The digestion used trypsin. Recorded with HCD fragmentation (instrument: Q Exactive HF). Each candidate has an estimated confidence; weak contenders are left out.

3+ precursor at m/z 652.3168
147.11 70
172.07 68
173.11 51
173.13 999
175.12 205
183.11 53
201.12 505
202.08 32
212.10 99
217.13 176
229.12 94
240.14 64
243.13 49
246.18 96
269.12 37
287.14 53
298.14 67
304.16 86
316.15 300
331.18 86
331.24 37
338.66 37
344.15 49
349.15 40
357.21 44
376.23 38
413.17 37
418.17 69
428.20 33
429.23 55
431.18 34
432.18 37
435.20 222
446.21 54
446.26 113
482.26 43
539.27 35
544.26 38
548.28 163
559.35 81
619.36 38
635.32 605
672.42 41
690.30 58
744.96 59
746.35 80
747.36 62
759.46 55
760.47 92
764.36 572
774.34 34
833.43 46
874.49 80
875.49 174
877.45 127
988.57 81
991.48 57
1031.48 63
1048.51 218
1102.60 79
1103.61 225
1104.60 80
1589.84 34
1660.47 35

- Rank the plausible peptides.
  GGPFSNFTVGNLESLMER
Confidence: near certain
Runners-up: none

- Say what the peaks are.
  175.12 [y1] | 212.10 [b3] | 287.14 [y2-NH3] | 304.16 [y2] | 349.15 [internal FSN] | 418.17 [y3-NH3] | 435.20 [y3] | 446.21 [b5] | 548.28 [y4] | 635.32 [y5] | 746.35 [y6-H2O] | 764.36 [y6] | 877.45 [y7] | 1031.48 [y9-NH3] | 1048.51 [y9]

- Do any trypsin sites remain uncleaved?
  Zero.

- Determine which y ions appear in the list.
  y1, y2, y3, y4, y5, y6, y7 and y9.

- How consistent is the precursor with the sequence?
  theoretical_mz=652.3158; error=+1.6 ppm.

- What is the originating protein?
  M16 family peptidase, putative (BN1205_017120, A0A0F7UYU2), residues 182 to 199 (not unique: other genes encoding it, 1).